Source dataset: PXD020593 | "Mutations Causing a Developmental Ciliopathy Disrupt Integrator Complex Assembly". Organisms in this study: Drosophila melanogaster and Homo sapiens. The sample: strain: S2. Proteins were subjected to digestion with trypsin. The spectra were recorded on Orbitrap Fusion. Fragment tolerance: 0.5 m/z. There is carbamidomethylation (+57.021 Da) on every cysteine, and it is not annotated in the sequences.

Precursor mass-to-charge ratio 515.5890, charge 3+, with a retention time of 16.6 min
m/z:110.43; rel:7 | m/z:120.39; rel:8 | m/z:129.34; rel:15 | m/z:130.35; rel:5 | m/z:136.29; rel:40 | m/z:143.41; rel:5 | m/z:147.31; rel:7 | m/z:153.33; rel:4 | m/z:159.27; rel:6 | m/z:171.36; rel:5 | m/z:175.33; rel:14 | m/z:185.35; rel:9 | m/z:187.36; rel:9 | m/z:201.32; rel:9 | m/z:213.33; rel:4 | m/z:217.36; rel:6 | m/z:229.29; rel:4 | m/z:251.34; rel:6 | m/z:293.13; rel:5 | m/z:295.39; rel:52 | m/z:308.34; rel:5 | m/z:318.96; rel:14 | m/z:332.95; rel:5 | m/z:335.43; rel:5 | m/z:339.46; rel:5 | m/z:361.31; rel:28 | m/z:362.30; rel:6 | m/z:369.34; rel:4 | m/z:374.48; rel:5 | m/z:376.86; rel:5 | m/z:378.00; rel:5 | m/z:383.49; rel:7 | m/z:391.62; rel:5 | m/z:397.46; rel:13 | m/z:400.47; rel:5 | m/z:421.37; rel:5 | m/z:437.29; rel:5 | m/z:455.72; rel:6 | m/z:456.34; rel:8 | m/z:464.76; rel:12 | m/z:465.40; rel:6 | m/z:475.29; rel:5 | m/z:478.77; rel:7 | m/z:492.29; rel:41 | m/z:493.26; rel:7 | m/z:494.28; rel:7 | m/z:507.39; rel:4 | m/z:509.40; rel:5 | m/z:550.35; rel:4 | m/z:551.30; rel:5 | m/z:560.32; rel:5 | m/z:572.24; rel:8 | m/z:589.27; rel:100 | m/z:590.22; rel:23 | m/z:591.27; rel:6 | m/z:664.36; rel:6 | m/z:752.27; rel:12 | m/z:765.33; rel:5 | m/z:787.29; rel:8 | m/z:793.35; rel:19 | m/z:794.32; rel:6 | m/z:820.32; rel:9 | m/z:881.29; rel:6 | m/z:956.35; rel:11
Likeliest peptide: DKLHGLEYPMGER [0.99]
Modifications: none
Formula: C67H105N19O21S
Theoretical neutral mass: 1543.7453 Da
Error: -0.1 ppm
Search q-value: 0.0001
Taxon: Drosophila melanogaster
Order taken from the database: D1-G5, G11-E12
Ions assigned: y5 589.27, y5++ 295.39, y4 492.29, imm(Y) 136.29, y3 361.31, y5 13C 590.22, b7 793.35, y1 175.33, b7++ 397.46, y6 752.27, b8 956.35, b8++ 478.77, y4 13C 493.26, b6 664.36, b7 13C 794.32, y7 881.29, y3 13C 362.30, y6++ 376.86, b5 551.30